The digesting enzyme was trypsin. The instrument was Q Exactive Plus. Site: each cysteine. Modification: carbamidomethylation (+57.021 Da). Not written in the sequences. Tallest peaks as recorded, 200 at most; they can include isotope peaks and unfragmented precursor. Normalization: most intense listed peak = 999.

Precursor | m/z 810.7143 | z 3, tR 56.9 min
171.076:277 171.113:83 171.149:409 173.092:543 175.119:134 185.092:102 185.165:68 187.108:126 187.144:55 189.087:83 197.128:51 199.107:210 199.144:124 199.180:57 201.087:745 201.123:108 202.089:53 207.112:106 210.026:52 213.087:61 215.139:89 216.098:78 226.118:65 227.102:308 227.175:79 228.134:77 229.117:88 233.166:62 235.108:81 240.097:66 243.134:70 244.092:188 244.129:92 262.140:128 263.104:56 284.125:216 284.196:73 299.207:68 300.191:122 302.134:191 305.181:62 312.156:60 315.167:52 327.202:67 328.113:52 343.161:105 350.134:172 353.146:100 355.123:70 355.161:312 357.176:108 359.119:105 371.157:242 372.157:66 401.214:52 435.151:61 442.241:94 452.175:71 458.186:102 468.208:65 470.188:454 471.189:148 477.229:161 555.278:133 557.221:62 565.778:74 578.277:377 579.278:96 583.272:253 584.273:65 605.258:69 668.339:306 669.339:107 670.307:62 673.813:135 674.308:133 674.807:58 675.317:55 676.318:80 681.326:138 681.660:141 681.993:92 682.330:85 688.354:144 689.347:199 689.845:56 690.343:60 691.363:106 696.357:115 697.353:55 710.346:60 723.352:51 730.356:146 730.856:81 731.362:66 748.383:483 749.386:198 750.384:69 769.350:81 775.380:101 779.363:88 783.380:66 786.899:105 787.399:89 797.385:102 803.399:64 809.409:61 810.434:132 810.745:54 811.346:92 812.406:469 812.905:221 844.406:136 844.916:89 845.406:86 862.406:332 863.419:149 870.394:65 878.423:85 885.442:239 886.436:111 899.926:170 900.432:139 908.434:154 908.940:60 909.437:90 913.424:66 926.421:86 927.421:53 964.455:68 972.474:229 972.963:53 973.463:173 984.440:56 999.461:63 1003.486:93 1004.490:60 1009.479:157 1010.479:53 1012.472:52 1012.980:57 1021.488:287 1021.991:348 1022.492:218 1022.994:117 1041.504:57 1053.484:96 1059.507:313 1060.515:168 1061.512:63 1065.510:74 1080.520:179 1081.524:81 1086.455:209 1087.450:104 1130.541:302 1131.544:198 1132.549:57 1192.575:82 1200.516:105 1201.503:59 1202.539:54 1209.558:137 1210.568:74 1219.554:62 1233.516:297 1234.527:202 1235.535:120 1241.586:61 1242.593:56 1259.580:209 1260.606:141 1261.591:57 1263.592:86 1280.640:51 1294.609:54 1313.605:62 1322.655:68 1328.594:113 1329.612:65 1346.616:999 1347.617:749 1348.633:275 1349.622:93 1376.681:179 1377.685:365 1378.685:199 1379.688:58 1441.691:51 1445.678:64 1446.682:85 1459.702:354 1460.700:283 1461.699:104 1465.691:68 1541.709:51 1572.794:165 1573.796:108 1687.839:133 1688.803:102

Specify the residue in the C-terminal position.
Lysine, written K.

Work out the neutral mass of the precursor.
2429.121 Da, found by subtracting 1.00728 from the m/z and multiplying the difference by 3.

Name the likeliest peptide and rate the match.
AETSPEQDLLSEASSHGITSQDK (firm)

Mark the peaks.
mz,ion
262.140,y2
477.229,y4
578.277,y5
691.363,y6
748.383,y7
885.442,y8
972.474,y9
1059.507,y10
1130.541,y11
565.778,y11(2+)
1259.580,y12
1346.616,y13
673.813,y13(2+)
1459.702,y14
730.356,y14(2+)
1572.794,y15
786.899,y15(2+)
844.406,y16(2+)
908.434,y17(2+)
972.963,y18(2+)
1021.488,y19(2+)
201.087,b2
302.134,b3
870.394,b17(2+)
244.129,y2-H2O
1041.504,y10-H2O
1241.586,y12-H2O
1328.594,y13-H2O
1441.691,y14-H2O
899.926,y17-NH3(2+)
964.455,y18-NH3(2+)
284.125,b3-H2O
371.157,b4-H2O
468.208,b5-H2O
173.092,a2
171.076,internal TS-H2O
171.113,internal GI
185.092,internal SP
187.144,internal IT-CO
189.087,internal TS
197.128,internal IT-H2O
199.107,internal PE-CO
199.180,internal LL-CO
201.123,internal LS
215.139,internal IT
216.098,internal SQ
227.102,internal PE
227.175,internal LL
229.117,internal DL
244.092,internal QD
355.161,internal PEQ
357.176,internal QDL
470.188,internal PEQD
583.272,internal PEQDL
696.357,internal PEQDLL
202.089,b2 13C
372.157,b4-H2O 13C
471.189,internal PEQD 13C
579.278,y5 13C
584.273,internal PEQDL 13C
674.308,y13(2+) 13C
674.807,y13(2+) 13C2
730.856,y14(2+) 13C
731.362,y14(2+) 13C2
749.386,y7 13C
750.384,y7 13C2
787.399,y15(2+) 13C
900.432,y17-NH3(2+) 13C
908.940,y17(2+) 13C
909.437,y17(2+) 13C2
1021.991,y19(2+) 13C
1022.492,y19(2+) 13C2
1022.994,y19(2+) 13C3
1060.515,y10 13C
1061.512,y10 13C2
1131.544,y11 13C
1132.549,y11 13C2
1242.593,y12-H2O 13C
1347.617,y13 13C
1460.700,y14 13C
1461.699,y14 13C2
1573.796,y15 13C